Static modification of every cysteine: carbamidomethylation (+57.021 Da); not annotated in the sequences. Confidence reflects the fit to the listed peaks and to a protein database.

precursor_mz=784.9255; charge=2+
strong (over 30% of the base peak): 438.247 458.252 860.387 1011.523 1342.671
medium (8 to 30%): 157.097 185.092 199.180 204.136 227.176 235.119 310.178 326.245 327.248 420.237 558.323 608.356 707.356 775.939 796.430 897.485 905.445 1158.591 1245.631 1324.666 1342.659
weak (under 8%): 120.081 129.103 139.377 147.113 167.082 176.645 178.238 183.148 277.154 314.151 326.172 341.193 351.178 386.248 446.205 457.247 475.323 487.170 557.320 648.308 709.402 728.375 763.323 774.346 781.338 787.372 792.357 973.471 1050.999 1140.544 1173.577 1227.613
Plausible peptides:
- LLPSFNTSTGIPHGK, probability 99%
Modifications: none
Elemental formula: C71H113N19O21
Monoisotopic mass: 1567.8358 Da
Intensity explained: 65%
Bonds covered: 13 of 14
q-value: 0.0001
From protein: alpha-1,2-Mannosidase (LOC113495555, A0A7E5VP90)
Residues: 175-189
Observed mass: 1567.836 Da
Order not shown by the fragments: G10-I11
Marked peaks: 120.081 = Imm-F; 129.103 = y1-H2O; 147.113 = y1; 157.097 = int. PS-CO; 167.082 = int. PS-H2O; 185.092 = int. PS; 199.180 = a2; 204.136 = y2; 227.176 = b2; 235.119 = int. PH; 341.193 = y3; 420.237 = y4-H2O; 438.247 = y4; 446.205 = int. PSFN; 558.323 = b5; 608.356 = y6; 709.402 = y7; 728.375 = y14 2+; 796.430 = y8; 897.485 = y9; 1011.523 = y10; 1158.591 = y11; 1227.613 = y12-H2O; 1245.631 = y12; 1324.666 = y13-H2O; 1342.671 = y13

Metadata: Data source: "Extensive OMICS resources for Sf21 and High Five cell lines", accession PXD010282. The study covers Spodoptera frugiperda and Trichoplusia ni. Sample details: strain: High Five; material: cells; extract: tryptic peptides, high pH reversed-phase prefractionated; method: MaxQuant Andromeda peak list, HCD FTMS. Enzyme used for proteolysis: trypsin. These are deconvoluted peaks, so an ion of higher charge, the precursor included, can appear at its 1+ m/z.